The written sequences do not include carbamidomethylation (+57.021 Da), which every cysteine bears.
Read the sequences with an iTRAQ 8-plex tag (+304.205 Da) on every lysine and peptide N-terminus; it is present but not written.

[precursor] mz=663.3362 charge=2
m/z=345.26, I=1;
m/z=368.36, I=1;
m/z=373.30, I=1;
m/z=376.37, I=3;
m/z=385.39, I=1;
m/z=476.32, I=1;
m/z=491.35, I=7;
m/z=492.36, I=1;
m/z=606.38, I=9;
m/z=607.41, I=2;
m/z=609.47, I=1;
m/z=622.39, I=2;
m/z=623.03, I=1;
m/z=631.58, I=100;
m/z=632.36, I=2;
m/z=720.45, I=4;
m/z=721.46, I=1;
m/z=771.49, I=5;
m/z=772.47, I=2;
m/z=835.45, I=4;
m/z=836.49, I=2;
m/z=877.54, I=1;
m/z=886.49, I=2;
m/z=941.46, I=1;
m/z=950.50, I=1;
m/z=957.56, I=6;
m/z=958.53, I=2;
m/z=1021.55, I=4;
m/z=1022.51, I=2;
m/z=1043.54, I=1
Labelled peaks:
606.38 b3
491.35 b2
720.45 y6
835.45 y7
1021.55 b7-NH3
376.37 b1
1022.51 b7-NH3 isotope
607.41 b3 isotope
836.49 y7 isotope
721.46 y6 isotope
941.46 b6
492.36 b2 isotope
Possible sequences: {"ADDSTM[+15.9949]PIR": "probable"}
Molecular formula: C47[13C]7H92N15[15N]O20S; Mass error: -1.6 ppm; Matched intensity: 23%; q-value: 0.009; Residues the ladder does not order: S4-M6, P7-R9

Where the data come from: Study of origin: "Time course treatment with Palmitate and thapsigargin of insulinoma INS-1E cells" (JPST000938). Sample organism: Rattus rattus. Sample details: material: INS-1E insulinoma cells; strain: INS-1E. The enzyme used for digestion was trypsin. Acquisition: CID on LTQ Orbitrap Velos. Fragments were measured at unit resolution, so match them within 0.5 m/z.